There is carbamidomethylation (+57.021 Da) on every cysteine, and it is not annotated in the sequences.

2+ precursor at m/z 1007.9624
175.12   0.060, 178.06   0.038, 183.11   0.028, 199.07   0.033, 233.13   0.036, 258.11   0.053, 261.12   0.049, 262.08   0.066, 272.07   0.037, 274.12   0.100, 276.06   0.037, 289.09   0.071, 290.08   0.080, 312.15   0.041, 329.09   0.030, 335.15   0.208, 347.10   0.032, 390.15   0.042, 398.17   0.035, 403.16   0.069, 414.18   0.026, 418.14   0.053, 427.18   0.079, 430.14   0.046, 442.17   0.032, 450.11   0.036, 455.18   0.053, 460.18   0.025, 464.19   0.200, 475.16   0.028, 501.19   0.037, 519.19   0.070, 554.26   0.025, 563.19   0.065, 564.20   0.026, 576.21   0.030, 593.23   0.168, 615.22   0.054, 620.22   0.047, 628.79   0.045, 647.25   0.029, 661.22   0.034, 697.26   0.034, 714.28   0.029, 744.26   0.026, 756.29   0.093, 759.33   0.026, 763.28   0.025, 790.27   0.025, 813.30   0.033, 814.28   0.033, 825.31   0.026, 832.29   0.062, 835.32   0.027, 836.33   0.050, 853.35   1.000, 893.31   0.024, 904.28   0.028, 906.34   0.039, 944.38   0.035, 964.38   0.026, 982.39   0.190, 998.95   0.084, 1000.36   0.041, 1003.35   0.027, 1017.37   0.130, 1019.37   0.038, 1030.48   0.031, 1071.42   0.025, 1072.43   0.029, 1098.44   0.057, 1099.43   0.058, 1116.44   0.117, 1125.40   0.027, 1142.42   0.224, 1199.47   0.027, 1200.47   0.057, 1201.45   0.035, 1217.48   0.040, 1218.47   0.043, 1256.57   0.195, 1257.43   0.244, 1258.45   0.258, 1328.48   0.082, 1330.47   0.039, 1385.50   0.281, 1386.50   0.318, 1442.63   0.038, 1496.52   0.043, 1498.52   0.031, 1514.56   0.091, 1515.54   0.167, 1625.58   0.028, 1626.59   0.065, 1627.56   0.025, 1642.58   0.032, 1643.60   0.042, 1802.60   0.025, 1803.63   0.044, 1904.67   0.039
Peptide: ECGILADPEGPFRECHK - 0.90
PTMs: only the fixed ones
Formula: C85H131N25O28S2
Monoisotopic mass: 2013.9037 Da
Mass error: +3.3 ppm
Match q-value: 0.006
Source protein: Mucin-2 (Fcgbp, E9Q9C6)
Location: 648-664
Observed mass: 2013.910 Da
Residues whose order the peaks leave open: E1-C2, A6-D7, P8-E9, G10-K17
Annotated peaks: y8 = 1030.48, y10 = 1256.57, y10^2+ = 628.79, y12 = 1442.63, b2 = 290.08, b3 = 347.10, b4 = 460.18, b7 = 759.33, b2-H2O = 272.07, b3-H2O = 329.09, b4-H2O = 442.17, a2 = 262.08, p-H2O^2+ = 998.95
Looks chimeric with: LCECGPDGQVTCQEGADCEPYEECR (3+), giving y1 = 175.12, b2 = 274.12, y2 = 335.15, b3 = 403.16, y3 = 464.19, b4 = 563.19, y4 = 593.23, y5 = 756.29, b7 = 832.29, y6 = 853.35, b9 = 1017.37, y8 = 1142.42, b11 = 1217.48, y10 = 1328.48, y11 = 1385.50

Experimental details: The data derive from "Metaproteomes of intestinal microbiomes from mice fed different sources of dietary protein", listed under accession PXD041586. Cleavage enzyme: trypsin. Instrument = Q Exactive HF; fragmentation = HCD.